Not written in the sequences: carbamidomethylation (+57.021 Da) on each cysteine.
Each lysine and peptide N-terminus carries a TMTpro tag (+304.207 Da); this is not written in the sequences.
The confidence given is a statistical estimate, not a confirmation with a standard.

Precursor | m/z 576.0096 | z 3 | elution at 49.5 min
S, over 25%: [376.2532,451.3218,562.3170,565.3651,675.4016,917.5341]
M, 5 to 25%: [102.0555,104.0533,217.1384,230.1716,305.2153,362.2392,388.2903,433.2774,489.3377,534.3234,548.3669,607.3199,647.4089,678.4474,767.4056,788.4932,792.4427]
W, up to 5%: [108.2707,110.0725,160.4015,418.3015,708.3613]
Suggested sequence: AGEIIEMINK
Certainty: very high, 99%
Alternative assignments: nothing close
Precursor error: +4.5 ppm
Share of listed intensity explained: 78%
Bonds covered: 9 of 9
Observed mass: 1725.007 Da
Stretches of unproven order: none
Marked peaks:
m/z 102.0555: immonium E
m/z 104.0533: immonium M
m/z 305.2153: cleaved tag
m/z 376.2532: b1
m/z 433.2774: b2
m/z 451.3218: y1
m/z 534.3234: a3
m/z 562.3170: b3
m/z 565.3651: y2
m/z 647.4089: a4
m/z 675.4016: b4
m/z 678.4474: y3
m/z 788.4932: b5
m/z 917.5341: b6

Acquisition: The sample analysed here came from Mus musculus. Sample details: material: medial prefrontal cortex. Digestion protease: trypsin. The data come from Orbitrap Fusion Lumos.